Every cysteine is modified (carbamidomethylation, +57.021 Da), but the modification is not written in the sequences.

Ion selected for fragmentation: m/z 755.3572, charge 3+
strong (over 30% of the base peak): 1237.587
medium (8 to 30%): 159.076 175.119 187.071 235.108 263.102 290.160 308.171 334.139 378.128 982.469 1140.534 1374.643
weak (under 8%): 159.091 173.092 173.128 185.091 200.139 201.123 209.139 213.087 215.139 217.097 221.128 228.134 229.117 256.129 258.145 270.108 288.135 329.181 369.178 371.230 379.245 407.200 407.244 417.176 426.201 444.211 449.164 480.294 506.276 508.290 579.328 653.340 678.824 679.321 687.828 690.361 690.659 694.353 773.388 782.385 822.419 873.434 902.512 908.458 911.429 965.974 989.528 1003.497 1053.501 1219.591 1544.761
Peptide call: ADFDATVGIHPSAAEEFVTMR, 0.99
Molecular formula: C99H150N26O33S
Monoisotopic mass: 2263.0579 Da
Intensity explained: 73%
Bonds covered: 15 of 20
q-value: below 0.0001
Assigned peaks: 175.119: y1; 506.276: y4; 653.340: y5; 782.385: y6; 911.429: y7; 982.469: y8; 1053.501: y9; 1140.534: y10; 1237.587: y11; 1374.643: y12; 687.828: y12 2+; 1544.761: y14; 822.419: y15 2+; 908.458: y17 2+; 965.974: y18 2+; 187.071: b2; 334.139: b3; 449.164: b4; 1219.591: y11-H2O; 678.824: y12-H2O 2+; 679.321: y12-NH3 2+; 159.076: a2; 173.092: internal AT; 173.128: internal TV-CO; 185.091: internal PS; 201.123: internal TV; 235.108: internal DF-CO; 256.129: internal PSA; 258.145: internal TVG; 263.102: internal DF; 308.171: internal GIH; 329.181: internal ATVG; 371.230: internal TVGI; 378.128: internal DFD

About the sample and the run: The sample under study is from Glycine max. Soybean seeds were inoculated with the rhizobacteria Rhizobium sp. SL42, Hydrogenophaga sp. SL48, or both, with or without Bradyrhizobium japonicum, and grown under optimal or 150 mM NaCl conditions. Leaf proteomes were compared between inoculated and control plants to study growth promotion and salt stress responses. The sample: material: leaf; setting: growth chamber, vermiculite; time: 28 days after planting. Digestion of the proteins employed trypsin. Analysis was carried out on Q Exactive HF.